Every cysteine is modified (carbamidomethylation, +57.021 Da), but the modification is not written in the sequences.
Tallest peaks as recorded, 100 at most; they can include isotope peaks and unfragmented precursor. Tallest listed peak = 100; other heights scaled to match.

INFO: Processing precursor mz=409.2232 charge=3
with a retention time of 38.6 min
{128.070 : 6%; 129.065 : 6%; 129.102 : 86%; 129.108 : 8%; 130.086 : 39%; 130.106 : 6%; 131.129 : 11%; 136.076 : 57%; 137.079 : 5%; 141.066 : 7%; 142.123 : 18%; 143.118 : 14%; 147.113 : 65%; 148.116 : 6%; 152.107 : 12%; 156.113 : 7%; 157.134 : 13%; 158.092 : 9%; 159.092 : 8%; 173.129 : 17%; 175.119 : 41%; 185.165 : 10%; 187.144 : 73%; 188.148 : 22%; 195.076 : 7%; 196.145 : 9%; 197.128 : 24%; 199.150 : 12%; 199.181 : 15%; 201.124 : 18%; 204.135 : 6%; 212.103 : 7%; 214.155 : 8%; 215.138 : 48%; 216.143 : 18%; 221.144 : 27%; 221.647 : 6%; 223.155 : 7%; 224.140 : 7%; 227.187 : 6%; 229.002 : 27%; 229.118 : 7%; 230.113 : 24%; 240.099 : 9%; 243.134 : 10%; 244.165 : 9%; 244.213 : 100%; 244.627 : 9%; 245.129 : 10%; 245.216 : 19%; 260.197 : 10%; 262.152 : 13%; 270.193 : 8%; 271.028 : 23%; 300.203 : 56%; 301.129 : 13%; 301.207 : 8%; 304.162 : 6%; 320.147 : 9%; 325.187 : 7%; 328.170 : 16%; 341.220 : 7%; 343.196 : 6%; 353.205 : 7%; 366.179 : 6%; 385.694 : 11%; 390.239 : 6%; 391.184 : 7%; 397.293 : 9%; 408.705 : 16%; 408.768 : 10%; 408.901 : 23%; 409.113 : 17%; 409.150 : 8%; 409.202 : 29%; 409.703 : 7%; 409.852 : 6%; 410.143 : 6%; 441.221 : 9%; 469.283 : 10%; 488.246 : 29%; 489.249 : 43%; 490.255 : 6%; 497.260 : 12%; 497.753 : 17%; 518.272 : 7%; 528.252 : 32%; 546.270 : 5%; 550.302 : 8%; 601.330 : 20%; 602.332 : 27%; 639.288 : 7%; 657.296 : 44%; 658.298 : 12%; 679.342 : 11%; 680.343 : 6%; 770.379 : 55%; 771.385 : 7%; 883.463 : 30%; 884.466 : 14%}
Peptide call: LTQLLESHER
How sure: 99%
Runners-up: none found
Elemental formula: C52H88N16O18
Theoretical neutral mass: 1224.6463 Da
Precursor mass error: +1.2 ppm
Bonds covered: 8 of 9
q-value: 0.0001
Source protein: EF-hand domain-containing protein (EHI_106260, B1N3J3)
Protein positions: 2119-2128
Annotated peaks:
175.12	y1 +R
304.16	y2 +E
441.22	y3 +H
528.25	y4 +S
657.30	y5 +E
770.38	y6 +L
385.69	y6^2+
883.46	y7 +L
215.14	b2 +LT
343.20	b3 +Q
158.09	y1-17
639.29	y5-18
320.15	y5-18^2+
497.26	y8-18^2+
497.75	y8-17^2+
197.13	b2-18
325.19	b3-18
187.14	a2
188.15	a2 isotope
216.14	b2 isotope
658.30	y5 isotope
771.39	y6 isotope
884.47	y7 isotope

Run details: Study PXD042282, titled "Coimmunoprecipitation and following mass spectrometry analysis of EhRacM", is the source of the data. Species of origin: Entamoeba histolytica HM-1:IMSS. Experimental condition: strain: HM-1:IMSS; material: trophozoites; genotype: HA-EhRacM overexpression; treatment: DSP crosslinking; medium: BIS medium; extract: anti-HA co-immunoprecipitation eluate. Proteins were digested with trypsin. The spectra were recorded on Orbitrap Fusion Lumos.